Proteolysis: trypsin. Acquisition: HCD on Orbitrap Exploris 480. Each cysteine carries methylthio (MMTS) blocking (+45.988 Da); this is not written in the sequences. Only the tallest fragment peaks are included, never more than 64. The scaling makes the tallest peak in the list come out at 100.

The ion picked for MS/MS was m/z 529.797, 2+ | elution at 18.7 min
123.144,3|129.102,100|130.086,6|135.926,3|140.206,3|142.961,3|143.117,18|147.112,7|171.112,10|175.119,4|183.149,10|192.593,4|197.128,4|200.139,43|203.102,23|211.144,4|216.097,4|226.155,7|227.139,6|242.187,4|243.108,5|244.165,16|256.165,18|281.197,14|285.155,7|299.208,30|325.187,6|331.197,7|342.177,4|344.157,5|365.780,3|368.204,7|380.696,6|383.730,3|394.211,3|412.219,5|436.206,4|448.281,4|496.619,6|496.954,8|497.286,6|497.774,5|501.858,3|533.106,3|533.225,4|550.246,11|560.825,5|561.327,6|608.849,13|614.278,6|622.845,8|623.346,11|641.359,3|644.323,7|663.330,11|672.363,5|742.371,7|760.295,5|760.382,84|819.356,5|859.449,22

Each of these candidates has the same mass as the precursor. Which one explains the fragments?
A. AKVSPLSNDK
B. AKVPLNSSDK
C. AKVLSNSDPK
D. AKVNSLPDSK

B
Series b and y, matched ions: 6 for A, 9 for B, 7 for C and 6 for D.

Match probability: 0.99
Labelled peaks: y1-H2O at 129.102 | y1-NH3 at 130.086 | y1 at 147.112 | b2 at 200.139 | b3-H2O at 281.197 | b3 at 299.208 | internal PLN at 325.187 | y7 2+ at 380.696 | internal PLNS at 412.219 | y4 at 436.206 | y5 at 550.246 | internal PLNSSD at 614.278 | y6 at 663.330 | y7-H2O at 742.371 | y7 at 760.382 | y8 at 859.449